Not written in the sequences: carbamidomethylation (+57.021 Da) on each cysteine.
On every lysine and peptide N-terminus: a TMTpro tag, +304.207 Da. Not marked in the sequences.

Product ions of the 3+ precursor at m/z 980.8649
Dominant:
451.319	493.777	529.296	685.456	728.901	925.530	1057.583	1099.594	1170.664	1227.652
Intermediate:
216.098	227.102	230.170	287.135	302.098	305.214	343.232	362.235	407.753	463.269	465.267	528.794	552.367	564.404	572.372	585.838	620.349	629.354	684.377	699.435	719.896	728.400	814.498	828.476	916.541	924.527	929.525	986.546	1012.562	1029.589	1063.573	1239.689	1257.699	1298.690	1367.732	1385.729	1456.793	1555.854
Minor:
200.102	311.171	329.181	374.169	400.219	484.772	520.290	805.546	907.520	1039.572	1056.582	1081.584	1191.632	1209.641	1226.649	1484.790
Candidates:
  GPLLEDGALSQAVSAGASSPEFTK, 0.99
PTMs: only the fixed ones; Calculated monoisotopic mass: 2939.5737 Da; Error: -0.3 ppm; Share of listed intensity explained: 64%; Cleavages seen: 20 of 23; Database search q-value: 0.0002; Residues whose order the peaks leave open: P2-L3, Q11-A12, G16-A17
Matched peaks:
int(QA): 200.102
int(SQ): 216.098
int(PE): 227.102
int(SQA): 287.135
int(EDG): 302.098
cleaved tag: 305.214
int(LSQ-H2O): 311.171
int(LSQ): 329.181
b1: 362.235
int(PEF): 374.169
int(ALSQ): 400.219
y1: 451.319
y5++: 463.269
y2: 552.367
b3: 572.372
b4: 685.456
y3: 699.435
b5: 814.498
y4: 828.476
y5-H2O: 907.520
y5: 925.530
b6: 929.525
b7: 986.546
y6: 1012.562
a8: 1029.589
b8-H2O: 1039.572
b8: 1057.583
y7-H2O: 1081.584
y7: 1099.594
b9: 1170.664
y9-H2O: 1209.641
y9: 1227.652
b10-H2O: 1239.689
b10: 1257.699
y10: 1298.690
y11: 1385.729
b12: 1456.793
y12: 1484.790
b13: 1555.854

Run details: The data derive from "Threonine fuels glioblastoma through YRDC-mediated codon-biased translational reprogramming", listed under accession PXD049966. Source organism: Homo sapiens. Sample conditions: strain: GSC456; material: glioblastoma stem cells; health: glioblastoma; fraction: 04. The digesting enzyme was trypsin. The spectra come from Orbitrap Fusion Lumos, and fragmentation was by HCD.